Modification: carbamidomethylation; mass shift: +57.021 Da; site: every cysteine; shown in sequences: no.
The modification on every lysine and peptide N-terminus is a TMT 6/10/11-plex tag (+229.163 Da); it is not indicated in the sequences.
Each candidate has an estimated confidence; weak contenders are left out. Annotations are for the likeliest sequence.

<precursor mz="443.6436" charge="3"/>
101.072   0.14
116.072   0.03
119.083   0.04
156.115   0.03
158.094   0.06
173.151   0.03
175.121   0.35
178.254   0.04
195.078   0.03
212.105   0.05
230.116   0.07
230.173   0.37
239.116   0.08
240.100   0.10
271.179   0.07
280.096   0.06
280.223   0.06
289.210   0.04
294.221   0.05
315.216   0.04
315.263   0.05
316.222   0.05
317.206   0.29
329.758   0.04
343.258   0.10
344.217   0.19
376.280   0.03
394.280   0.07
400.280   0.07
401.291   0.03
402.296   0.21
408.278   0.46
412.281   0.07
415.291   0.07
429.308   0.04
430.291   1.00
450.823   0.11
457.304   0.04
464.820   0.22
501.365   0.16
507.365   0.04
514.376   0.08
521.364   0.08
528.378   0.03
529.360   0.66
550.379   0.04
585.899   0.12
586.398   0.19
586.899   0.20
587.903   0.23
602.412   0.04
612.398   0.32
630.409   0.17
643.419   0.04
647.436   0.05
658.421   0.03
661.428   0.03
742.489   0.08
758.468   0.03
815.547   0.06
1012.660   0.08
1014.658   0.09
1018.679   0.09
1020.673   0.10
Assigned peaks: 175.121 is y1 +R, 401.291 is y3 +IL, 514.376 is y4 +I, 643.419 is y5 +E, 742.489 is y6 +V, 294.221 is b1(2+) +K, 815.547 is b3 +VE, 408.278 is b3(2+), 464.820 is b4(2+) +I, 521.364 is b5(2+) +I, 158.094 is y1-17, 271.179 is y2-17, 230.173 is tag ion
Suggested sequence: KVEIILR (prob. 50%); else KVELLLR (prob. 50%)
The I/L forms fit the peaks equally well.

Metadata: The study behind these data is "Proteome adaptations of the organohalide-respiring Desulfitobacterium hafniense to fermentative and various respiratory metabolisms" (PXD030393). This sample is of Desulfitobacterium hafniense DCB-2 origin. The sample: strain: DCB-2; material: cells; extract: OFF-Gel peptide fraction; fraction: 12. Proteins were digested with trypsin. The measurements used Orbitrap Fusion Lumos as the mass spectrometer and HCD for fragmentation.